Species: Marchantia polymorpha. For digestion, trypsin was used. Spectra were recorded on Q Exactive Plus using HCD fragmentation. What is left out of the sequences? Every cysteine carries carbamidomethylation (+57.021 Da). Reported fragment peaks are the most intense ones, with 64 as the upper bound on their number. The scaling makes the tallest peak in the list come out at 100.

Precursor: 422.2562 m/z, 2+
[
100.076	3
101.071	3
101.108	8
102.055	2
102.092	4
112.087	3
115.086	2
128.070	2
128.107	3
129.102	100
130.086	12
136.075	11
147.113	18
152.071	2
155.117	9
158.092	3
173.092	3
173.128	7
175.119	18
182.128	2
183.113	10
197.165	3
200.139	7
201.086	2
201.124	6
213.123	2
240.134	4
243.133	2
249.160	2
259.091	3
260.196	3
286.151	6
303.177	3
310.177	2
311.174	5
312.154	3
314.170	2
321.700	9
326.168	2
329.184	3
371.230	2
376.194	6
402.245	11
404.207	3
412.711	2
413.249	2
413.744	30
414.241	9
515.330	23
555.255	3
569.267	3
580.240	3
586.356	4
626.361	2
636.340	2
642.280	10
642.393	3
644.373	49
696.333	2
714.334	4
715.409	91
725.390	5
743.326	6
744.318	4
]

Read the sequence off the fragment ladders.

The precursor's neutral mass is 842.498 Da, given m/z 422.2562 and charge 2+.

y ions read from the C-terminal end; the starting point is water plus a proton (19.018):
y1 175.119: +156.101 = R
y2 303.177: +128.058 = Q
y3 402.245: +99.068 = V
y4 515.330: +113.085 = L/I
y5 644.373: +129.043 = E
y6 715.409: +71.036 = A
Between the last y ion and the whole peptide (MH+): 128.10 = K

Series: b; read from: N-terminus; start: a proton (1.007):
b2 200.139: +199.132 = tentatively A + K, order unknown
b3 329.184: +129.045 = E

Peptide matched to the spectrum: KAELVQR, computed mass 842.497 Da. The masses do not tell L from I, so that choice is not read from the ladders.

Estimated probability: 0.99
Fragment matches: 101.07 (Q immonium), 101.11 (a1), 102.06 (E immonium), 112.09 (R-NH3 immonium), 158.09 (y1-NH3), 173.09 (int AE-CO), 175.12 (y1), 182.13 (b2-H2O), 183.11 (b2-NH3), 200.14 (b2), 201.09 (int AE), 213.12 (b4-NH3++), 243.13 (int EL), 286.15 (y2-NH3), 303.18 (y2), 311.17 (b3-H2O), 312.15 (b3-NH3), 314.17 (int AEL), 329.18 (b3), 402.25 (y3), 413.25 (parent-H2O++), 413.74 (parent-NH3++), 515.33 (y4), 626.36 (y5-H2O), 644.37 (y5), 715.41 (y6)